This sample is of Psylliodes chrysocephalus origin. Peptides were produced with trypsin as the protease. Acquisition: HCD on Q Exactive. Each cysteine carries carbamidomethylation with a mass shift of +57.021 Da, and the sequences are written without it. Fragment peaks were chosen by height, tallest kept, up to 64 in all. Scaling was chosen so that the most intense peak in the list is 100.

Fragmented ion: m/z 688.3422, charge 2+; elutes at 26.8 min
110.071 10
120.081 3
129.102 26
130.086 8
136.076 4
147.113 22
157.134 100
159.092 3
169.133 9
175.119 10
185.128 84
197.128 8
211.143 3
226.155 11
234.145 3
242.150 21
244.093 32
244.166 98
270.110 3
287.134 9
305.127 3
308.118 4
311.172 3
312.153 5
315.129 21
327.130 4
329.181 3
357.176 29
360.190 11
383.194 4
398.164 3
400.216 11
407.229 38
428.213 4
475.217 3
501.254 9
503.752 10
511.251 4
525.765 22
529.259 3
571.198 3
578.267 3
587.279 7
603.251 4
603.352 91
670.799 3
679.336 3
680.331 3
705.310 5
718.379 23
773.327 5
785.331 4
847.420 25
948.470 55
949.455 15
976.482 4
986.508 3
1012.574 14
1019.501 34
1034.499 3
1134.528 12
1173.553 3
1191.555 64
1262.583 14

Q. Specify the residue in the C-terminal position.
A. K, that is, lysine.

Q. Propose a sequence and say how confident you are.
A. LAGDATEDPVYPK
Confidence: 0.99
Other candidates: none found

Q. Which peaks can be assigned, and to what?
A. 147.11 y1 +K | 244.17 y2 +P | 407.23 y3 +Y | 603.35 y5 +PV | 718.38 y6 +D | 847.42 y7 +E | 948.47 y8 +T | 1019.50 y9 +A | 1134.53 y10 +D | 1191.56 y11 +G | 1262.58 y12 +A | 185.13 b2 +LA | 242.15 b3 +G | 357.18 b4 +D | 428.21 b5 +A | 529.26 b6 +T | 773.33 b8 +ED | 129.10 y1-H2O | 130.09 y1-NH3 | 226.16 y2-H2O | 501.25 y9-H2O++ | 1173.55 y11-H2O | 587.28 y11-H2O++ | 511.25 b6-H2O | 157.13 a2 | 329.18 a4 | 400.22 a5 | 679.34 parent-H2O++ | 169.13 int. PV-CO | 197.13 int. PV | 244.09 int. AGD | 312.15 int. DPV | 315.13 int. AGDA | 360.19 int. PVY | 475.22 int. DPVY | 136.08 Y immonium

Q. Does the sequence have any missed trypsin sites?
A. Missed sites: 0.